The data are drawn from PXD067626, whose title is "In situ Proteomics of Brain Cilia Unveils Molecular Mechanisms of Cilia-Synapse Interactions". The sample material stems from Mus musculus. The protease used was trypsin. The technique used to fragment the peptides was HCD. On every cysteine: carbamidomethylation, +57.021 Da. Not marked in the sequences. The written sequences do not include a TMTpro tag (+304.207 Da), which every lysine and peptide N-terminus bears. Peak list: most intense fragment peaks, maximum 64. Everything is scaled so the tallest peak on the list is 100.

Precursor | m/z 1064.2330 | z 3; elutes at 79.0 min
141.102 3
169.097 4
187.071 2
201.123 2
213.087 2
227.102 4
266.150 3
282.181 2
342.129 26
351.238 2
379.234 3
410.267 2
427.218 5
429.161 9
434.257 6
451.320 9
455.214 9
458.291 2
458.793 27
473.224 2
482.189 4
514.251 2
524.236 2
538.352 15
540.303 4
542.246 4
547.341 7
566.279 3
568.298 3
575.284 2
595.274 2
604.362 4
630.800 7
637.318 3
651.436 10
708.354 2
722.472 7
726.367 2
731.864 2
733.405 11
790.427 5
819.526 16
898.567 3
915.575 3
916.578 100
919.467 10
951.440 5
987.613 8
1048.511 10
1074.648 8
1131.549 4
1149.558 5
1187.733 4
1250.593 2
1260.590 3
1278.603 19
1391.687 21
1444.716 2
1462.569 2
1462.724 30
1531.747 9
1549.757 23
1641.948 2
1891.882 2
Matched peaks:
  451.32 y(1)+
  538.35 y(2)+
  651.44 y(3)+
  722.47 y(4)+
  819.53 y(5)+
  410.27 y(5)++
  916.58 y(6)+
  458.79 y(6)++
  987.61 y(7)+
  1074.65 y(8)+
  1187.73 y(9)+
  1641.95 y(13)+
  434.26 b(1)+
  547.34 b(2)+
  604.36 b(3)+
  733.41 b(4)+
  790.43 b(5)+
  919.47 b(6)+
  1048.51 b(7)+
  1149.56 b(8)+
  1278.60 b(9)+
  1391.69 b(10)+
  1462.72 b(11)+
  1549.76 b(12)+
  898.57 y(6)-H2O+
  1131.55 b(8)-H2O+
  1260.59 b(9)-H2O+
  1444.72 b(11)-H2O+
  1531.75 b(12)-H2O+
  141.10 AP-CO internal
  169.10 AP internal
  187.07 GE internal
  201.12 LS internal
  227.10 PE internal
  266.15 APP internal
  282.18 PAL internal
  342.13 PED internal
  379.23 PPAL internal
  429.16 SPED internal
  455.21 PEDL internal
  473.22 ETEL internal
  568.30 PEDLL internal
Matches:
#1 ELGEGEETELASPEDLLSAPPALSK: 99%
Modifications: only the fixed ones
Calculated mass: 3189.6790 Da
Precursor mass error: -0.6 ppm
Bond coverage: 21 of 24
Source protein: Reticulophagy regulator 2 (Retreg2, Q6NS82)
Protein positions: 351-375
Neutral mass: 3189.677 Da